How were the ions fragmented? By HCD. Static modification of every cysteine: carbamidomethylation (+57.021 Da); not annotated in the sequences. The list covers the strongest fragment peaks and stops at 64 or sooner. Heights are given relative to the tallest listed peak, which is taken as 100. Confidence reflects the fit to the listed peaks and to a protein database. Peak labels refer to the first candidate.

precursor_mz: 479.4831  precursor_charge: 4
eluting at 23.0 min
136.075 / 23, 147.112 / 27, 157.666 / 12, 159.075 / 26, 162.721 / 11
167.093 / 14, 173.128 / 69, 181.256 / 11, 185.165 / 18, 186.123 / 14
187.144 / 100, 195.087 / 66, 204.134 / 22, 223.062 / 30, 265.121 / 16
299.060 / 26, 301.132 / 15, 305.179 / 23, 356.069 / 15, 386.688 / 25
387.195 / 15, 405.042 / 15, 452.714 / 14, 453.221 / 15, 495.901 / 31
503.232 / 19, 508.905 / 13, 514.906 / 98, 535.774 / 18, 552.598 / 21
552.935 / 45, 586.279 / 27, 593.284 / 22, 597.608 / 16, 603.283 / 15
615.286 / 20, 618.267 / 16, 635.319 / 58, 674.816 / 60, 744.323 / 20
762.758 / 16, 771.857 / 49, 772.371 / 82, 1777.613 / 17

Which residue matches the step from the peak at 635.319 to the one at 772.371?
The match is histidine (H): gap 137.052, residue mass 137.059.

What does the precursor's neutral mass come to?
Computed: 1913.903 Da. Method: (m/z − 1.00728) × 4.

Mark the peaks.
y1 +K 147.112 | y2 +G 204.134 | y3 +T 305.179 | y6 +ACV 635.319 | y7 +H 772.371 | y7 2+ 386.688 | y10 2+ +INA 535.774 | y11 2+ +D 593.284 | y12 2+ +Y 674.816 | y13 3+ +H 495.901 | y14 2+ +G 771.857 | y14 3+ 514.906 | y15 3+ +I 552.598 | y16 3+ +T 586.279 | y17 3+ +S 615.286 | b2 +AS 159.075 | y2-H2O 186.123 | GH-CO internal 167.093 | GH internal 195.087 | imm. Y 136.075

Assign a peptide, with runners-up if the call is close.
ASTIGHYDINAHACVTGK
Probability correct: 0.99
Other possibilities: none in contention

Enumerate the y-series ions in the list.
y1, y2, y3, y6, y7, y10, y11, y12, y13, y14, y15, y16 and y17.

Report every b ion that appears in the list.
b2.

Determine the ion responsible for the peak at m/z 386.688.
The ion y7 2+ accounts for m/z 386.688: the last 7 residues (HACVTGK), charge 2+.

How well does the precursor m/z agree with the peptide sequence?
By calculation the m/z is 479.4836, which means an error of -1.1 ppm.